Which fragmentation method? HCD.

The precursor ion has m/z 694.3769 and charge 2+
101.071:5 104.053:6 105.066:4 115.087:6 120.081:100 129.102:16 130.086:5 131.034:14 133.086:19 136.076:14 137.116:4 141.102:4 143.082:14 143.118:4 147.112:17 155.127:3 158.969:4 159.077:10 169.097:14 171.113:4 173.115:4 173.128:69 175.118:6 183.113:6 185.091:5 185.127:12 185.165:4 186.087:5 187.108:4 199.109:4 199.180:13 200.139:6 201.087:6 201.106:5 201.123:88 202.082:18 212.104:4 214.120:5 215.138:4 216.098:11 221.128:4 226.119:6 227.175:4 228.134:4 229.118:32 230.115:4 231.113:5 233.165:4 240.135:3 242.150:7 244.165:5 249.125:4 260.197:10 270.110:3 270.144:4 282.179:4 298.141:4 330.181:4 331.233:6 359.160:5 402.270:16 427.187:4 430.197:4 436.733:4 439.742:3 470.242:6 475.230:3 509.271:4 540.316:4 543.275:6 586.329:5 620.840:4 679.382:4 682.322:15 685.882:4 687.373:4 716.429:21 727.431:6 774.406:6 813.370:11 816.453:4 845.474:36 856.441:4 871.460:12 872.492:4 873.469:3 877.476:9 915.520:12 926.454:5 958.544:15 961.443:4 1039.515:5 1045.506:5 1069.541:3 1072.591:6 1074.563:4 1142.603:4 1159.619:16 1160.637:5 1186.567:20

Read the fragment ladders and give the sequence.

The 2+ precursor at m/z 694.3769 corresponds to a neutral mass of 1386.739 Da.

y ladder (C-terminus first), start = water + proton (19.018):
y1 147.112: +128.094 = K
y2 260.197: +113.085 = L/I
y3 331.233: +71.036 = A
y4 402.270: +71.037 = A
y ion 716.429: +314.159 = a gap, perhaps K + W
y ion 845.474: +129.045 = E
y ion 958.544: +113.070 = L/I
y ion 1072.591: +114.047 = N
y ion 1159.619: +87.028 = S
Going from the last y ion to the whole peptide (MH+): 228.13 = a gap, perhaps D + L/I, or E + V

In the b series, reading runs from the N-terminus and begins at a proton (1.007):
b2 229.118: +228.111 = a gap, perhaps D + L/I, or E + V, or M + P
b4 430.197: +201.079 = a gap, perhaps N + S
b5 543.275: +113.078 = L/I

Combined: [228.111]SNLE[314.159]AALK. These steps give only the mass of each gap. Mass does not tell L from I, so L stands for either.

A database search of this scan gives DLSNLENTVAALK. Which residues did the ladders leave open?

228.111 Da is DL, whose residues add up to 228.111.
314.159 Da is NTV, whose residues add up to 314.159.
Total: 1386.735 Da calculated, 1386.739 Da from the precursor.

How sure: 99%
Peak annotations:
201.12  a2
845.47  y8
229.12  b2
716.43  y7
147.11  y1
1159.62  y11
129.10  y1-H2O
402.27  y4
958.54  y9
260.20  y2
242.15  int(VAA)
331.23  y3
1072.59  y10
543.28  b5
1039.52  b10-H2O
130.09  y1-NH3
430.20  b4
1142.60  y11-NH3
298.14  b3-H2O